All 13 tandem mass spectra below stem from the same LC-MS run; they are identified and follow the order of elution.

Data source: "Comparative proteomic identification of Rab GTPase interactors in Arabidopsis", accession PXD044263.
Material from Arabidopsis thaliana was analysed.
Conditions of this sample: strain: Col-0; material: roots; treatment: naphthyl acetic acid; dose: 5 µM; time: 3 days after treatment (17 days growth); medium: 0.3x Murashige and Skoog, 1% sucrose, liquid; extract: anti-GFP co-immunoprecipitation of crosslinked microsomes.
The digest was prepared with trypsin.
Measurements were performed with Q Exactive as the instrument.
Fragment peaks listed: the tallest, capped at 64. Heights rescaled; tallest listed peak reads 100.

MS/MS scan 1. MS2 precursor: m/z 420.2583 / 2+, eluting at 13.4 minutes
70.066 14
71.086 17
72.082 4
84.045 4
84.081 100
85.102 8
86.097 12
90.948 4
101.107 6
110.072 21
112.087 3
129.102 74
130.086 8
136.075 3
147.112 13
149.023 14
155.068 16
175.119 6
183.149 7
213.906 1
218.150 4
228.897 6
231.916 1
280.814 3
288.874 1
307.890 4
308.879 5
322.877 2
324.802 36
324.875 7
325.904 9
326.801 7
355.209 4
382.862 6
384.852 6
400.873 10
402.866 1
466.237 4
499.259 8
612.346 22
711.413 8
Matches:
#1 KVLGSHAK (confidence 0.99)
PTMs: none | Bonds covered: 6 of 7 | Precursor neutral mass: 838.502 Da
Annotated peaks:
mz,ion
147.112,y1
218.150,y2
355.209,y3
499.259,y5
612.346,y6
711.413,y7
129.102,y1-H2O
130.086,y1-NH3
101.107,a1
72.082,imm(V)
84.081,imm(K-NH3)
86.097,imm(L/I)
110.072,imm(H)

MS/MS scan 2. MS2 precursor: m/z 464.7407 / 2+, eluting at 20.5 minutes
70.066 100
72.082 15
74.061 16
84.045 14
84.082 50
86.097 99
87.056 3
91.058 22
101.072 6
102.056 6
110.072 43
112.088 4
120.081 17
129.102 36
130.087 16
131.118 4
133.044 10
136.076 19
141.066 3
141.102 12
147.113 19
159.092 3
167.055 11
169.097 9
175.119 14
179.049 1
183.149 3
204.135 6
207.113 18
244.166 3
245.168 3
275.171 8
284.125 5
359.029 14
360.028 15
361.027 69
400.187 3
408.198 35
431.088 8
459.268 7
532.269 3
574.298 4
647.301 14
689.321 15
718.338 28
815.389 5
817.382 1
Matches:
#1 LPADEQAGK (confidence 0.99)
PTMs: none | Bonds covered: 7 of 8 | Precursor neutral mass: 927.467 Da
Annotated peaks:
mz,ion
147.113,y1
204.135,y2
275.171,y3
532.269,y5
647.301,y6
718.338,y7
815.389,y8
408.198,y8²⁺
129.102,y1-H2O
130.087,y1-NH3
183.149,a2
141.102,internal PA-CO
169.097,internal PA
284.125,internal PAD
70.066,imm(P)
84.045,imm(E-H2O)
84.082,imm(K-NH3)
86.097,imm(L/I)
101.072,imm(Q)
102.056,imm(E)

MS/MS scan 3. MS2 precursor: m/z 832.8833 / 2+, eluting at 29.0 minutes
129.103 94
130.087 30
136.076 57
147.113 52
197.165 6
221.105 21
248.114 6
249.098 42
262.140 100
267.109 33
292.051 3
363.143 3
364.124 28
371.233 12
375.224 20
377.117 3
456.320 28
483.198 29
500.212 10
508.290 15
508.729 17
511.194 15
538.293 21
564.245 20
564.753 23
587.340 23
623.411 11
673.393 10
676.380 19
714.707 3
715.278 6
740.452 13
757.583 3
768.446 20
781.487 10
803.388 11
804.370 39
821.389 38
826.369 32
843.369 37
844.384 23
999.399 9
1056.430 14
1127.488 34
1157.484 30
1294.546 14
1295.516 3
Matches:
#1 KIEHTDDC(+57.02)QYLDK (confidence 0.99)
PTMs: carbamidomethylation on C8 | Bonds covered: 9 of 12 | Precursor neutral mass: 1663.752 Da
Annotated peaks:
mz,ion
147.113,y1
262.140,y2
375.224,y3
538.293,y4
826.369,y6
1056.430,y8
1157.484,y9
1294.546,y10
371.233,b3
508.290,b4
500.212,b8²⁺
1127.488,b9
564.245,b9²⁺
129.103,y1-H2O
130.087,y1-NH3
821.389,b7-H2O
249.098,internal EH-H2O
267.109,internal EH
136.076,imm(Y)

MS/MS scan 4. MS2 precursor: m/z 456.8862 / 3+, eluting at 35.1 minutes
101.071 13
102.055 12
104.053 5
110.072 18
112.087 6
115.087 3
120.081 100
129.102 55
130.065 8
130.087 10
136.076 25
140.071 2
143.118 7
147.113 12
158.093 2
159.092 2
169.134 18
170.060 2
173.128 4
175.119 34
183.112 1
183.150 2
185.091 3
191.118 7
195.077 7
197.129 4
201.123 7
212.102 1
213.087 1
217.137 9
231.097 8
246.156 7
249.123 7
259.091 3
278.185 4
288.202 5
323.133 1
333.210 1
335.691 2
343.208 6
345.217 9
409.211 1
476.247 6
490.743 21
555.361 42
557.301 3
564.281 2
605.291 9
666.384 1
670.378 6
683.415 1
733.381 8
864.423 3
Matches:
#1 FEEVMKETEAR (confidence 0.99)
PTMs: none | Bonds covered: 6 of 10 | Precursor neutral mass: 1367.637 Da
Annotated peaks:
mz,ion
175.119,y1
246.156,y2
476.247,y4
605.291,y5
733.381,y6
864.423,y7
158.093,y1-NH3
249.123,a2
102.055,imm(E)
104.053,imm(M)
112.087,imm(R-NH3)
120.081,imm(F)

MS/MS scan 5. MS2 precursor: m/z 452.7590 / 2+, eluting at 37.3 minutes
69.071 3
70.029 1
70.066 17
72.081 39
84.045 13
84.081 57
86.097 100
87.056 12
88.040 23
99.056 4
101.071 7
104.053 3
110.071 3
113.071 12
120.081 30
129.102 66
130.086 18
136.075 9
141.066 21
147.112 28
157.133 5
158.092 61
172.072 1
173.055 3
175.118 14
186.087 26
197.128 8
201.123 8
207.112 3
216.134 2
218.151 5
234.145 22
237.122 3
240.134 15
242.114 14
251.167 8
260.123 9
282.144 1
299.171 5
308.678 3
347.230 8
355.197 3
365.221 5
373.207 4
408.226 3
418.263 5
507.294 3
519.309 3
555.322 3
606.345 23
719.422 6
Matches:
#1 NAISTALSK (confidence 0.99)
PTMs: none | Bonds covered: 7 of 8 | Precursor neutral mass: 903.503 Da
Annotated peaks:
mz,ion
147.112,y1
234.145,y2
347.230,y3
418.263,y4
519.309,y5
606.345,y6
719.422,y7
186.087,b2
299.171,b3
129.102,y1-H2O
130.086,y1-NH3
216.134,y2-H2O
201.123,y4-NH3²⁺
282.144,b3-NH3
87.056,a1
158.092,a2
242.114,internal STA-H2O
260.123,internal STA
373.207,internal AIST
84.081,imm(K-NH3)
86.097,imm(L/I)

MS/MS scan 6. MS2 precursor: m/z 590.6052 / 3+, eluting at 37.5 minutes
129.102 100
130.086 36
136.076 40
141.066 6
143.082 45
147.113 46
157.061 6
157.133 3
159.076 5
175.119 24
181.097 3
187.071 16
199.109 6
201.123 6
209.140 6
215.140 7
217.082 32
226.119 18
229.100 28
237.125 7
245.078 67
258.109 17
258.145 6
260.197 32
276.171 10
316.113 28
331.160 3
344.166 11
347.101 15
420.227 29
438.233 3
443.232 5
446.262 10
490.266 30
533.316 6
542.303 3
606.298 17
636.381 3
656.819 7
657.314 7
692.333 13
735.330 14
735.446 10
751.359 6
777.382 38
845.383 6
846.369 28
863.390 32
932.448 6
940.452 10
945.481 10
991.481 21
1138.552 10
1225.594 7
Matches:
#1 AADEASSFKQEC(+57.02)GELK (confidence 0.99)
PTMs: carbamidomethylation on C12 | Bonds covered: 13 of 15 | Precursor neutral mass: 1768.794 Da
Annotated peaks:
mz,ion
147.113,y1
260.197,y2
446.262,y4
606.298,y5
735.330,y6
863.390,y7
991.481,y8
1138.552,y9
1225.594,y10
656.819,y11²⁺
692.333,y12²⁺
143.082,b2
258.109,b3
129.102,y1-H2O
130.086,y1-NH3
845.383,y7-H2O
846.369,y7-NH3
316.113,internal ADE
347.101,internal EC(+57.02)G
657.314,y11²⁺ isotope

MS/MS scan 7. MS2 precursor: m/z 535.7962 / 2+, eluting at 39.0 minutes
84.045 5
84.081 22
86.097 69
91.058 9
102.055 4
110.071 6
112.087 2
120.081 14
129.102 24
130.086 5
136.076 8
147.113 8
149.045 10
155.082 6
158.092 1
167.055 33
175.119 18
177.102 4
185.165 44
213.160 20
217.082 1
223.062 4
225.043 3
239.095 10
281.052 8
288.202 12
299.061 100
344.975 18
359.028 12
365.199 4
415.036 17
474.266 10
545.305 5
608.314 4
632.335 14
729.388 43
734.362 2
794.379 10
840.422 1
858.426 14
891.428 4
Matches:
#1 IVEPSAGEIR (confidence 0.99)
PTMs: none | Bonds covered: 7 of 9 | Precursor neutral mass: 1069.578 Da
Annotated peaks:
mz,ion
175.119,y1
288.202,y2
474.266,y4
545.305,y5
632.335,y6
729.388,y7
365.199,y7²⁺
858.426,y8
213.160,b2
158.092,y1-NH3
840.422,y8-H2O
185.165,a2
84.045,imm(E-H2O)
86.097,imm(L/I)
102.055,imm(E)
112.087,imm(R-NH3)

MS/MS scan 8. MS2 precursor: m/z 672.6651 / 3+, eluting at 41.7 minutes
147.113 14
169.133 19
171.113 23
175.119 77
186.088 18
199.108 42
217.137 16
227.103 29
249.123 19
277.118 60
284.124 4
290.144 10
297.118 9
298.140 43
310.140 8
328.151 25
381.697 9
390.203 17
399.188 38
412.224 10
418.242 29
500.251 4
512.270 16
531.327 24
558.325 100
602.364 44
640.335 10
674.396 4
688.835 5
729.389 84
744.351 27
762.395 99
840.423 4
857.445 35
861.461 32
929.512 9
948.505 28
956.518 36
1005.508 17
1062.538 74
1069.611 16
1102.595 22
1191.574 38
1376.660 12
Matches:
#1 TPEALQGQEGGSVC(+57.02)ALKDR (confidence 0.99)
PTMs: carbamidomethylation on C14 | Bonds covered: 16 of 18 | Precursor neutral mass: 2014.973 Da
Annotated peaks:
mz,ion
175.119,y1
290.144,y2
418.242,y3
531.327,y4
602.364,y5
762.395,y6
381.697,y6²⁺
861.461,y7
948.505,y8
1005.508,y9
1062.538,y10
1191.574,y11
1376.660,y13
688.835,y13²⁺
199.108,b2
328.151,b3
399.188,b4
512.270,b5
640.335,b6
744.351,y14-NH3²⁺
310.140,b3-H2O
171.113,a2
186.088,internal QG
227.103,internal PE
298.140,internal PEA

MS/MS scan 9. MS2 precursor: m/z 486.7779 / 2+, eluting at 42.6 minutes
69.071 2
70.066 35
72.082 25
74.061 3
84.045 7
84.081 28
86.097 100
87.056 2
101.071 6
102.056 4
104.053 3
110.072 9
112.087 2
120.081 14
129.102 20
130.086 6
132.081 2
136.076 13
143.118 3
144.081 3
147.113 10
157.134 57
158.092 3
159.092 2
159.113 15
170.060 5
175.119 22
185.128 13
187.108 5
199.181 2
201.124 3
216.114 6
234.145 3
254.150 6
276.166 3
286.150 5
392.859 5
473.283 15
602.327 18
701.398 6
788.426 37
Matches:
#1 AISVEGLQR (confidence 0.99)
PTMs: none | Bonds covered: 5 of 8 | Precursor neutral mass: 971.541 Da
Annotated peaks:
mz,ion
175.119,y1
473.283,y4
602.327,y5
701.398,y6
788.426,y7
185.128,b2
158.092,y1-NH3
286.150,y2-NH3
254.150,b3-H2O
157.134,a2
159.113,internal SV-CO
187.108,internal SV
201.124,internal IS
72.082,imm(V)
84.045,imm(E-H2O)
86.097,imm(L/I)
101.071,imm(Q)
102.056,imm(E)
112.087,imm(R-NH3)

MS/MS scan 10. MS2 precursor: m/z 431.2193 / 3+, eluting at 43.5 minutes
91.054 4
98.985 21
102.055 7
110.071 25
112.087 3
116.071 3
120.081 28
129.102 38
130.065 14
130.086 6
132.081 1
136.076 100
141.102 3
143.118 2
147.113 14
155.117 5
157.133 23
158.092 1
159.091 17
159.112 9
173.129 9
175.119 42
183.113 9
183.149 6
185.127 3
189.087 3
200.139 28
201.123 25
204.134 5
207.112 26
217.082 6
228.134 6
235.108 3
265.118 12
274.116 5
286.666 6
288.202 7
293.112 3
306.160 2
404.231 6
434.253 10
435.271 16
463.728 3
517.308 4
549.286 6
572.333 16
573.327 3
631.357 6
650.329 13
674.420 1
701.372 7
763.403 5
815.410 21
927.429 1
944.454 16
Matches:
#1 LAYENEHFIR (confidence 0.99)
PTMs: none | Bonds covered: 8 of 9 | Precursor neutral mass: 1290.636 Da
Annotated peaks:
mz,ion
175.119,y1
288.202,y2
435.271,y3
572.333,y4
286.666,y4²⁺
701.372,y5
815.410,y6
944.454,y7
185.127,b2
158.092,y1-NH3
927.429,y7-NH3
463.728,y7-H2O²⁺
157.133,a2
207.112,internal AY-CO
235.108,internal AY
265.118,internal YE-CO
293.112,internal YE
102.055,imm(E)
110.071,imm(H)
112.087,imm(R-NH3)
120.081,imm(F)
136.076,imm(Y)

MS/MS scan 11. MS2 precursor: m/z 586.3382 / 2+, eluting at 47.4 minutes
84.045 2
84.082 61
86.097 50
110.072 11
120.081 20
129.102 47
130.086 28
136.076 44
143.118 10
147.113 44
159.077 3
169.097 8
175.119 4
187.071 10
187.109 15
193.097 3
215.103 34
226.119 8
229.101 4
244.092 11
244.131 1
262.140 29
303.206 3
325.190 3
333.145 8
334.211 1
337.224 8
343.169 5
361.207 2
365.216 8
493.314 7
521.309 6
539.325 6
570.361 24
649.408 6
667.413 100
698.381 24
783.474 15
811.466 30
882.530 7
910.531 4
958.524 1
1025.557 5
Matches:
#1 GERLELLVDK (confidence 0.99)
PTMs: none | Bonds covered: 6 of 9 | Precursor neutral mass: 1170.662 Da
Annotated peaks:
mz,ion
147.113,y1
262.140,y2
361.207,y3
493.314,y8²⁺
187.071,b2
343.169,b3
698.381,b6
811.466,b7
910.531,b8
1025.557,b9
129.102,y1-H2O
130.086,y1-NH3
244.131,y2-H2O
159.077,a2
783.474,a7
84.045,imm(E-H2O)
84.082,imm(K-NH3)
86.097,imm(L/I)

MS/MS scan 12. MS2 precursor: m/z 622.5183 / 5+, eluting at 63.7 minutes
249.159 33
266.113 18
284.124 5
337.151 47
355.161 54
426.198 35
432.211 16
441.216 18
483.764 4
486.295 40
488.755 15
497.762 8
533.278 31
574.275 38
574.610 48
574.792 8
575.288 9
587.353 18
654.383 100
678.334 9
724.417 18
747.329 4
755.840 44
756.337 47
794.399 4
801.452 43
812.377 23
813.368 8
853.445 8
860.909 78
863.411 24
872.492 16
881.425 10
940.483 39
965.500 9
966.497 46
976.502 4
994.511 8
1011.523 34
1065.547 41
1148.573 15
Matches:
#1 SLFHHTASLAIPLPLC(+57.02)SDHASEHAELVR (confidence 0.90)
PTMs: carbamidomethylation on C16 | Bonds covered: 13 of 27 | Precursor neutral mass: 3107.555 Da
Annotated peaks:
mz,ion
587.353,y5
724.417,y6
853.445,y7
940.483,y8
1011.523,y9
1148.573,y10
574.792,y10²⁺
755.840,y13²⁺
812.377,y14²⁺
860.909,y15²⁺
574.275,y15³⁺
794.399,b7
881.425,b8
441.216,b8²⁺
994.511,b9
497.762,b9²⁺
1065.547,b10
533.278,b10²⁺
747.329,y13-NH3²⁺
863.411,b8-H2O
432.211,b8-H2O²⁺
976.502,b9-H2O
488.755,b9-H2O²⁺
574.610,y15³⁺ isotope
756.337,y13²⁺ isotope

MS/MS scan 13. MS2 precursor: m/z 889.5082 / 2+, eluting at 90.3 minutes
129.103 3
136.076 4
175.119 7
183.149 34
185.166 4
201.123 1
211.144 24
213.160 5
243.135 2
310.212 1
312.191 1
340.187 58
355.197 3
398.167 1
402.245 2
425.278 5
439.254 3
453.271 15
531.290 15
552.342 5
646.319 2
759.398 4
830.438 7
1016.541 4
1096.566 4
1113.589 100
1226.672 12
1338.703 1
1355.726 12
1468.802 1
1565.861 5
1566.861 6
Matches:
#1 VLPIEIPSVALDELNR (confidence 0.99)
PTMs: none | Bonds covered: 12 of 15 | Precursor neutral mass: 1777.002 Da
Annotated peaks:
mz,ion
175.119,y1
402.245,y3
531.290,y4
646.319,y5
759.398,y6
830.438,y7
1016.541,y9
1113.589,y10
1226.672,y11
1355.726,y12
1468.802,y13
1565.861,y14
213.160,b2
310.212,b3
552.342,b5
1096.566,y10-NH3
1338.703,y12-NH3
185.166,a2
183.149,internal LP-CO
211.144,internal LP
243.135,internal IE
340.187,internal PIE
355.197,internal PSVA
453.271,internal LPIE
1566.861,y14 isotope